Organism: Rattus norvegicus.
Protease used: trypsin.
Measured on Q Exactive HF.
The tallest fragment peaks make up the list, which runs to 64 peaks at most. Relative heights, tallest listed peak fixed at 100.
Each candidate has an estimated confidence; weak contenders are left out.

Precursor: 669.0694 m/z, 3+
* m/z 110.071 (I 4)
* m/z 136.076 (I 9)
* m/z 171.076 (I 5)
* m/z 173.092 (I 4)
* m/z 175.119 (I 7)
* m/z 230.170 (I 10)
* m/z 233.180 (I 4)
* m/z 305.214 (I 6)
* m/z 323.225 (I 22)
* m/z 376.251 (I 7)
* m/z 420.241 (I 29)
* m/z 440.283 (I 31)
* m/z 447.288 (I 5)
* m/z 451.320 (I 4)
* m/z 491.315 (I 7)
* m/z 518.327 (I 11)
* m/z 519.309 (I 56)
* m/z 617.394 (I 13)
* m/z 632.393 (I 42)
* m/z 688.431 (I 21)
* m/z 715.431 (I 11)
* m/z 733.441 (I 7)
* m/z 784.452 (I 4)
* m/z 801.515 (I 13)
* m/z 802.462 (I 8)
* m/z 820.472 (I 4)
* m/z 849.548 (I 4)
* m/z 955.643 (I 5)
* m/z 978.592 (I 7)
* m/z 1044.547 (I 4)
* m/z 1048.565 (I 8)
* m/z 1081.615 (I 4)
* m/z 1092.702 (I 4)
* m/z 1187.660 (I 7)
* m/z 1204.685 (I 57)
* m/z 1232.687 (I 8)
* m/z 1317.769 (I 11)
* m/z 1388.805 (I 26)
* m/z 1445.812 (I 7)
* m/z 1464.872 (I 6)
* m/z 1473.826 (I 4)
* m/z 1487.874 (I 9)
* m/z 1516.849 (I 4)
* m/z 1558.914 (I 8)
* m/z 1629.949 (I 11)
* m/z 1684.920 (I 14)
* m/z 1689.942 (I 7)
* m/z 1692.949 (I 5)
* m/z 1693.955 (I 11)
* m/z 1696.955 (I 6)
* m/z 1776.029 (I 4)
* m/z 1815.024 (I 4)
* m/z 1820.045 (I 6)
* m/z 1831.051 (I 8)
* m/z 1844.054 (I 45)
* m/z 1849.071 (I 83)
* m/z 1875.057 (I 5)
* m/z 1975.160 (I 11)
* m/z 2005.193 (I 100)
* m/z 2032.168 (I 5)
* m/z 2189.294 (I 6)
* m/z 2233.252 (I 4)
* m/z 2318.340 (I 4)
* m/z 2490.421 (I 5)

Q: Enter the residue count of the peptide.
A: The peptide has 13 residues.

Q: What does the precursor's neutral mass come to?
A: 2004.186 Da = 3 × (m/z − 1.00728).

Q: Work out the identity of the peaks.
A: 175.119 -> y1, 849.548 -> y4, 978.592 -> y5, 1204.685 -> y7, 1317.769 -> y8, 1388.805 -> y9, 1487.874 -> y10, 1558.914 -> y11, 1629.949 -> y12, 376.251 -> b1, 447.288 -> b2, 518.327 -> b3, 617.394 -> b4, 688.431 -> b5, 801.515 -> b6, 1187.660 -> y7-NH3, 2005.193 -> precursor, 305.214 -> tag ion

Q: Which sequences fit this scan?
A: [+304.2071]-AAAVALPEEELK[+304.2071]R [very strong, 99%]

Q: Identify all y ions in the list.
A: y1, y4, y5, y7, y8, y9, y10, y11 and y12.